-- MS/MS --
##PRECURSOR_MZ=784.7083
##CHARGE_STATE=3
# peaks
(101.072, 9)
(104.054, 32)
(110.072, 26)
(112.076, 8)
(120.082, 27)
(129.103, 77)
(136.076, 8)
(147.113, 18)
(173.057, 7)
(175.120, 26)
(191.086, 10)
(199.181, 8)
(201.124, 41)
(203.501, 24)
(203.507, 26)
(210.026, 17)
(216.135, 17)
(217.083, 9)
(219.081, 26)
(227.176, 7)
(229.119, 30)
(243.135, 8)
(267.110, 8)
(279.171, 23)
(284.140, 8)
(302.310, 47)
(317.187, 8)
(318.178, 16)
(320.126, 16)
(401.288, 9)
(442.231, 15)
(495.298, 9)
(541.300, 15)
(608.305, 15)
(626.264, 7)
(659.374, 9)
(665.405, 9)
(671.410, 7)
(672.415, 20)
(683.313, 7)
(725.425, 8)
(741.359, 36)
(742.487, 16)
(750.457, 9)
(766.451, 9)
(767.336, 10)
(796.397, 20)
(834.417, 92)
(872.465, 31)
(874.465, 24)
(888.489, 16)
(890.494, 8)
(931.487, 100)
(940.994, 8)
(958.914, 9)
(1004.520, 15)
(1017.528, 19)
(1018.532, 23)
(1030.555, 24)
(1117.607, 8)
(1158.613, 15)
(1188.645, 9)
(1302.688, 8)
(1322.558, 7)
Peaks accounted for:
931.487 → y8
104.054 → Imm-M
219.081 → b2
175.120 → y1
874.465 → y7
1030.555 → y9
1158.613 → y11
191.086 → a2
659.374 → y5
101.072 → Imm-Q
401.288 → y3
626.264 → b13^2
1322.558 → b14
Best hit: MSDETDSGKAATGAVGSQEELLR
Certainty: probable
Chemical formula: C94H158N28O40S
Calculated monoisotopic mass: 2351.0911 Da
Share of listed intensity explained: 24%
Backbone bonds with an ion: 9 of 22
Protein: [F-actin]-monooxygenase MICAL1 (MICAL1, F1MH07)
Protein positions: 494-516
Organism: Bos taurus
Order taken from the database: M1-S2, D3-T12, S17-Q18

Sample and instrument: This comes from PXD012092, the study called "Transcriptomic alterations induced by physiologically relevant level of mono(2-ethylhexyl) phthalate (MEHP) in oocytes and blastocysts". In terms of species, the sample is from Bos taurus. Protease for the digest: trypsin. MS instrument: Q Exactive.